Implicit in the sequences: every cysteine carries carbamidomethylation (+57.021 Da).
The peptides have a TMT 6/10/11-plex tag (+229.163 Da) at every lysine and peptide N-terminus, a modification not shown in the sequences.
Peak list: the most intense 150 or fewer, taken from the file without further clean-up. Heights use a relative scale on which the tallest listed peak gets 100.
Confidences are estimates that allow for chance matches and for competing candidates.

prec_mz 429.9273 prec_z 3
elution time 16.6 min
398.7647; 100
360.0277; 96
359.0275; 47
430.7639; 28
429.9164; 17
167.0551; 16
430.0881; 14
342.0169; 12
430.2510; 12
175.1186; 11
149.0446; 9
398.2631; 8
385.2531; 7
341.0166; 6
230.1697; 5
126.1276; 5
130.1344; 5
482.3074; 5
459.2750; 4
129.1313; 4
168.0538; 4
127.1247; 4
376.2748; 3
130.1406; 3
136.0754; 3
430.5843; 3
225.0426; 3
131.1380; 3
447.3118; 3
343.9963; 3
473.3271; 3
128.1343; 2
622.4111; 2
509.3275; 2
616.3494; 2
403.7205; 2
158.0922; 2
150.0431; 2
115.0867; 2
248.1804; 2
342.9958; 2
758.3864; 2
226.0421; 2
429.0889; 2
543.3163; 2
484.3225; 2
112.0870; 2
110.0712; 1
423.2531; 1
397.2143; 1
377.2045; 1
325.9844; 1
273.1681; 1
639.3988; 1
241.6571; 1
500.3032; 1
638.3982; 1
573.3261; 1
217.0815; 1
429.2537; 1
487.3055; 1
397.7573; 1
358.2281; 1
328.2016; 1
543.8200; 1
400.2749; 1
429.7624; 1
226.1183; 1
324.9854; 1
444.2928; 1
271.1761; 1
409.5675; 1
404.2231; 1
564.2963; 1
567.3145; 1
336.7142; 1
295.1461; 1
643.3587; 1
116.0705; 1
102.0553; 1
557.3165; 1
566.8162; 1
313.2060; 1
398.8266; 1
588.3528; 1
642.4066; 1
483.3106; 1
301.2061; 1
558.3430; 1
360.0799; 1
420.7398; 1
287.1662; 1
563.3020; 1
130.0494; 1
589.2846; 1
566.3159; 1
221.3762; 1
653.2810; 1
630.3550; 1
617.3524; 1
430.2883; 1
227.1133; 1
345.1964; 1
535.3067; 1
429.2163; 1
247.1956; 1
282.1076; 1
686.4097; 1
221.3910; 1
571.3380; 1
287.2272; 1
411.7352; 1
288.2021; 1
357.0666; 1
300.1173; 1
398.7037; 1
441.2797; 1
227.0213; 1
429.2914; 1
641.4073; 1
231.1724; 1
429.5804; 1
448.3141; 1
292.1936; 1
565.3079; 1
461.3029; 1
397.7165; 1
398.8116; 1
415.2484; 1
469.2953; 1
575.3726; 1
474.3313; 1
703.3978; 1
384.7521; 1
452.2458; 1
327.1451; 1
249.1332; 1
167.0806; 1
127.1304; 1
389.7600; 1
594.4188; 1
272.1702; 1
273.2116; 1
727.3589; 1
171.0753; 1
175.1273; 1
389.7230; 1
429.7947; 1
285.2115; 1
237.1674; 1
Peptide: AVSEPQAK
Confidence in the match: 90%
Elemental formula: C51[13C]8H100N12[15N]2O17
Calculated mass: 1286.7600 Da
Matched intensity: 9%
From protein: Sporulation related domain-containing protein (E8L03_08030, A0ABX6NE49)
Protein positions: 302-309
Taxon: Oceanidesulfovibrio marinus
Order not shown by the fragments: none
Annotation: 102.06 [E immonium] | 126.13 [reporter] | 127.12 [reporter] | 127.13 [reporter] | 128.13 [reporter] | 129.13 [reporter] | 130.13 [reporter] | 130.14 [reporter] | 131.14 [reporter] | 230.17 [cleaved tag] | 231.17 [cleaved tag isotope] | 273.21 [a1] | 301.21 [b1] | 328.20 [y4-NH3 2+] | 336.71 [y4 2+] | 376.27 [y1] | 400.27 [b2] | 447.31 [y2] | 448.31 [y2 isotope] | 469.30 [b3-H2O] | 487.31 [b3] | 558.34 [y3-NH3] | 575.37 [y3] | 588.35 [a4] | 616.35 [b4] | 617.35 [b4 isotope]

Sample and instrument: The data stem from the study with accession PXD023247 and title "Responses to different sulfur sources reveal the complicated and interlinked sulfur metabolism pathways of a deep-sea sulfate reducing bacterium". Sample: Oceanidesulfovibrio marinus. Sample details: run type: fraction series; strain: CS1; material: cells. Peptides were generated by digestion with trypsin. Spectra from Q Exactive Plus, fragmentation method HCD.